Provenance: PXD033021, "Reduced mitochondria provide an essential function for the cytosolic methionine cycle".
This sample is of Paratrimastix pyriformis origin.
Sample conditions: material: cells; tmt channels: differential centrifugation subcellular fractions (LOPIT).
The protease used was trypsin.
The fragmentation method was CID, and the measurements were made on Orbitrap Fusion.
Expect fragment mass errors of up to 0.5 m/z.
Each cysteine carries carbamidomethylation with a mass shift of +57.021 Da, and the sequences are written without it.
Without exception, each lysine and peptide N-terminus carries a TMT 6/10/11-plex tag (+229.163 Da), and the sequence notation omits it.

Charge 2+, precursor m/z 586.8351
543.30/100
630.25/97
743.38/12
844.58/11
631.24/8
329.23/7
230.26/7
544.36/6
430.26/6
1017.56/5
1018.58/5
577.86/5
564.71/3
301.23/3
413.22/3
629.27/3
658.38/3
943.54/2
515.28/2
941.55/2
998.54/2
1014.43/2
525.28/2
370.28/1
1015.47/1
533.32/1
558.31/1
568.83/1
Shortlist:
1. VWDIPTGR (confidence 99%)
Formula: C51[13C]4H86N13[15N]O14; Error: +0.3 ppm; Source protein: Ribosome biogenesis protein BOP1 (PAPYR_6258, A0ABQ8UIA5); Residues: 272-279; Taxon: Paratrimastix pyriformis; Order not fixed by the main ion series: P5-T6
Ion assignments: a(1) = 301.23, b(1) = 329.23, y(4)-NH3 = 413.22, y(4) = 430.26, b(2) = 515.28, y(5)-H2O = 525.28, y(5) = 543.30, y(5) M+1 = 544.36, precursor-H2O++ = 577.86, b(3) = 630.25, b(3) M+1 = 631.24, y(6) = 658.38, b(4) = 743.38, y(7) = 844.58, b(6) = 941.55, b(7) = 998.54